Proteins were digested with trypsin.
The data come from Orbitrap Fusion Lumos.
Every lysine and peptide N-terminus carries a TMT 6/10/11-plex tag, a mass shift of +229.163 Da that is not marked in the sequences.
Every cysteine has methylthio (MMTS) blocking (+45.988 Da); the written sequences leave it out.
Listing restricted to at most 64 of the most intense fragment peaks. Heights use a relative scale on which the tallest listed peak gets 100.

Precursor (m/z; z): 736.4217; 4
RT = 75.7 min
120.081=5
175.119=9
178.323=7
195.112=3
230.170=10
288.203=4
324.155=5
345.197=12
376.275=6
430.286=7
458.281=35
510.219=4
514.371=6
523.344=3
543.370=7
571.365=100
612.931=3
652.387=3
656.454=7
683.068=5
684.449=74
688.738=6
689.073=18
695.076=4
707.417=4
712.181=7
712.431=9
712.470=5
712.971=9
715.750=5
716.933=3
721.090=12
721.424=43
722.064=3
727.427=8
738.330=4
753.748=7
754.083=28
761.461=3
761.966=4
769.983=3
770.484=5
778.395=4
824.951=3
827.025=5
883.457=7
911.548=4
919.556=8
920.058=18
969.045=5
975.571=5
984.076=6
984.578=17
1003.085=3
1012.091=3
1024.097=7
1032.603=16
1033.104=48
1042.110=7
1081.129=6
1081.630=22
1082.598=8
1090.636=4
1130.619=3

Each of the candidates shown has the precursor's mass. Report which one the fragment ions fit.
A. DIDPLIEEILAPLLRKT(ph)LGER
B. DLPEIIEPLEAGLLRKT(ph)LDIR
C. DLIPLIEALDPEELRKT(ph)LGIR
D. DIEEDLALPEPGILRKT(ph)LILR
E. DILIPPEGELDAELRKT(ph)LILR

E, DILIPPEGELDAELRKT(ph)LILR.

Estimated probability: 99%
Marked peaks: 175.119 y1 | 195.112 internal PP | 230.170 whole tag | 288.203 y2 | 324.155 internal PPE | 345.197 b1 | 430.286 a2 | 458.281 b2 | 510.219 internal PPEGE | 514.371 y4 | 543.370 a3 | 571.365 b3 | 656.454 a4 | 684.449 b4 | 712.470 y10-98^2+ | 716.933 y9-18^2+ | 753.748 y17^3+ | 761.461 y10^2+ | 761.966 y10^2+ 13C | 769.983 y11-98^2+ | 770.484 y11-98^2+ 13C | 919.556 y14-98^2+ | 984.076 y15-98^2+ | 1032.603 y16-98^2+ | 1081.129 y17-98^2+